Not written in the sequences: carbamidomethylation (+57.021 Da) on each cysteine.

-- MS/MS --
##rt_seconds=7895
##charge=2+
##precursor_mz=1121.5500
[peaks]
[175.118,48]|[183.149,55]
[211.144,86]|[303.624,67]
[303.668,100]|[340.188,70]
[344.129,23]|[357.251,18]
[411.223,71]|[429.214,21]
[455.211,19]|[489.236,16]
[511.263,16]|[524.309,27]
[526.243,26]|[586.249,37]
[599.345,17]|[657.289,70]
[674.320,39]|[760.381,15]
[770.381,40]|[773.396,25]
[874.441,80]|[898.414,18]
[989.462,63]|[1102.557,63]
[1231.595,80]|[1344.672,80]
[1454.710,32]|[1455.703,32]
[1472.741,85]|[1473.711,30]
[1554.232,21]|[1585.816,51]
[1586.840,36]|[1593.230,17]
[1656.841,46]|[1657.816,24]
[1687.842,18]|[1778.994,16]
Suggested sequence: MDPLEAIQLELDTVNAQADR
ID confidence: 99%
Formula: C94H156N26O35S; Error: -4.1 ppm; Share of listed intensity explained: 73%; Bonds covered: 13 of 19; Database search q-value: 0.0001; Neutral mass: 2241.085 Da
Peak identities: 211.144 -> internal-PL, 1472.741 -> y13, 874.441 -> y8, 1344.672 -> y12, 1231.595 -> y11, 411.223 -> internal-PLEA, 340.188 -> internal-PLE, 657.289 -> b6, 1102.557 -> y10, 989.462 -> y9, 183.149 -> internal-PL-CO, 1585.816 -> y14, 175.118 -> y1, 1656.841 -> y15, 770.381 -> b7, 674.320 -> y6, 586.249 -> b5, 1455.703 -> y13-NH3, 1454.710 -> y13-H2O, 524.309 -> internal-PLEAI, 773.396 -> y7, 344.129 -> b3, 455.211 -> internal-DPLE, 489.236 -> y4

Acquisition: The study covers Caenorhabditis elegans and Homo sapiens. Cleaved with trypsin. The peptide ions were fragmented by HCD; the mass spectrometer was Q Exactive HF.